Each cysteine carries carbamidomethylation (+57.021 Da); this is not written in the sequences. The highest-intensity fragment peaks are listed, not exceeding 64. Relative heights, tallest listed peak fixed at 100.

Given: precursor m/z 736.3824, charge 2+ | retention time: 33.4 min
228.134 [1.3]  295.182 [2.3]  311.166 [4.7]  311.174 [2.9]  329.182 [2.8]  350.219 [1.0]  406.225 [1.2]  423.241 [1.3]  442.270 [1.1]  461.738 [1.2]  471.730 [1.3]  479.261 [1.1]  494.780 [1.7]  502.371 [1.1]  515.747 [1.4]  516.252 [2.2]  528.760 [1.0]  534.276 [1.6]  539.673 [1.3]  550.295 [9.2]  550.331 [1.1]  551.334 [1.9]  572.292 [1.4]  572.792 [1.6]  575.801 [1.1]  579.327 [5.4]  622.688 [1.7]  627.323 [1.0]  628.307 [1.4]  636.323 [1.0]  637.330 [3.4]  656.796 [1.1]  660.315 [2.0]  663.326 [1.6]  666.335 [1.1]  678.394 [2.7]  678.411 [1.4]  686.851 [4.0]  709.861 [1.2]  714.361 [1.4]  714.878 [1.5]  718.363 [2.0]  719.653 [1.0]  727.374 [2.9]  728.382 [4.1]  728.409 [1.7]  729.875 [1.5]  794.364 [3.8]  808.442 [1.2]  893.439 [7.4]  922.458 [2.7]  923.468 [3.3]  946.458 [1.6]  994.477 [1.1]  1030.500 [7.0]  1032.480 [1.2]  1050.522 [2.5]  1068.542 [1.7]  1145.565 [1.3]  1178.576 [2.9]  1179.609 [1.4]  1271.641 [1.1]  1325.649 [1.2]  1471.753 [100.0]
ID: VTQLHVEDAGQFK
Estimated probability: 0.99
Other possibilities: none close
Calculated monoisotopic mass: 1470.7467 Da; Matched intensity: 73%; Bonds covered: 11 of 12; Source protein: Glutathione-dependent peroxiredoxin (CCNA_03505, A0A0H3CD91); Location: 137-149; Species: Caulobacter vibrioides; Neutral mass: 1470.750 Da; Specificity: one end was not made by the enzyme
Peak annotations: 1471.753 [precursor] | 550.295 [y5] | 893.439 [y8] | 1030.500 [y9] | 579.327 [b5] | 686.851 [y12^2] | 794.364 [y7] | 1178.576 [b11] | 311.174 [b3-H2O] | 727.374 [precursor-H2O^2] | 329.182 [b3] | 922.458 [b8] | 678.394 [b6] | 1050.522 [b10] | 551.334 [a5] | 663.326 [b12^2] | 572.792 [y10^2 M+1] | 572.292 [y10^2] | 515.747 [y9^2] | 461.738 [b8^2] | 1325.649 [b12] | 442.270 [b4] | 1271.641 [y11] | 479.261 [y4] | 350.219 [int. LHV] | 627.323 [y11-H2O^2] | 636.323 [y11^2]

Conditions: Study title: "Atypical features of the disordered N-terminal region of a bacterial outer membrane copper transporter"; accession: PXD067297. Taxon: Caulobacter vibrioides NA1000. Sample details: strain: NA1000; medium: PYE. The proteins were cleaved with trypsin. Instrument = timsTOF Pro.